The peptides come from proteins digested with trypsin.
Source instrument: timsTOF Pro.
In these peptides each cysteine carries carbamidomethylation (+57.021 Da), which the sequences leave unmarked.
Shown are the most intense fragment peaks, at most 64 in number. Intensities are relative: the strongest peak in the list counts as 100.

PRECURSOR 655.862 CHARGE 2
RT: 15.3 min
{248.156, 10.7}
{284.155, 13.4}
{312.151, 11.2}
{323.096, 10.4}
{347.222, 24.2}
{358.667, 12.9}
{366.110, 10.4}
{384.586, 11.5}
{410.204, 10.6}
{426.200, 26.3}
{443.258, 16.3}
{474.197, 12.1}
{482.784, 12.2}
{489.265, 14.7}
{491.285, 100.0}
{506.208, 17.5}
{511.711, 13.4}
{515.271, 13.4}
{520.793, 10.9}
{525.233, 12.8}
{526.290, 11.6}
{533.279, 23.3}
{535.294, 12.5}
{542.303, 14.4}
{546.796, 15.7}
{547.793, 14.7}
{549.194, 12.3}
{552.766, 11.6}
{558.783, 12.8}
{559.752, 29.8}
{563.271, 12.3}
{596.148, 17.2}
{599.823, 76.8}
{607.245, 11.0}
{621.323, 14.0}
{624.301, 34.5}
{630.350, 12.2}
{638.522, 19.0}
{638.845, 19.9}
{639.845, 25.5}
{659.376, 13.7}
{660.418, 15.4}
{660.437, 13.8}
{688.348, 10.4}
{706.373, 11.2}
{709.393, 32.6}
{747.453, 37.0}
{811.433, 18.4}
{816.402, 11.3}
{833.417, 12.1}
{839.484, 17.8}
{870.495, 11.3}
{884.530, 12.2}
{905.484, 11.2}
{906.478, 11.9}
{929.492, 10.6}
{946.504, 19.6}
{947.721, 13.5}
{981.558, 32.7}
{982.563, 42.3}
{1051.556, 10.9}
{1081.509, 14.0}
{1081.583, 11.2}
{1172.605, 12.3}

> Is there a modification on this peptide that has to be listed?
None to report.

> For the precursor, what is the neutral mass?
1309.709 Da, found by subtracting 1.00728 from the m/z and multiplying the difference by 2.

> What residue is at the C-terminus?
It is lysine (K).

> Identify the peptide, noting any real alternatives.
LSEPHSTLVTVK
Confidence: secure, 99%
Other possibilities: none found

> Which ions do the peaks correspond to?
312.151	b3-H2O
347.222	y3
482.784	y9-NH3++
491.285	y9++
533.279	b10++
546.796	y10-H2O++
660.437	y6
747.453	y7
884.530	y8
946.504	b9-H2O
981.558	y9

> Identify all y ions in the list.
y3, y6, y7, y8 and y9.

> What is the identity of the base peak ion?
The peak at m/z 491.285 is assigned to y9++, which represents the last 9 residues (PHSTLVTVK), charge 2+.

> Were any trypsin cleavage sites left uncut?
No site was missed.